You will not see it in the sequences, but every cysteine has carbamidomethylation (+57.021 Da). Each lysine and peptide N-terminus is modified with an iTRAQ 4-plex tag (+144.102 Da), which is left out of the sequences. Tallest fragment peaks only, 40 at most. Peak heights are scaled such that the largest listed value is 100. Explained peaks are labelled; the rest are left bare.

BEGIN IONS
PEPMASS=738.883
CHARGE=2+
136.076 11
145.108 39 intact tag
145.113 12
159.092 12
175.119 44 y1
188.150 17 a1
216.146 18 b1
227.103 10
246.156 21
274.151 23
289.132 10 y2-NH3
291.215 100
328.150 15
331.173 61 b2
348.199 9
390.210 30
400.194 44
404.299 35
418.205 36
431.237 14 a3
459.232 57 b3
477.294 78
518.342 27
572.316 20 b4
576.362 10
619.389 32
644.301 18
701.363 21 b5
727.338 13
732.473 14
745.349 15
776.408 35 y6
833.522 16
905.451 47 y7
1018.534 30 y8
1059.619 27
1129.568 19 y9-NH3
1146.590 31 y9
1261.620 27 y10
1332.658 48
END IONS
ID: ADQIETQQLMR
Estimated confidence: 99%
Runners-up: none in contention
PTMs: only the fixed ones; Share of listed intensity explained: 43%; Backbone bonds with an ion: 6 of 10; Observed mass: 1475.751 Da; Residues whose order the peaks leave open: T6-M10

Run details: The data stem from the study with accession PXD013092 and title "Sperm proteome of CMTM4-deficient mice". Source organism: Mus musculus. Sample details: material: sperm; itraq mix: Cmtm4 knockout and wild type. Peptides were generated by digestion with trypsin. Tandem mass spectra were obtained on Q Exactive.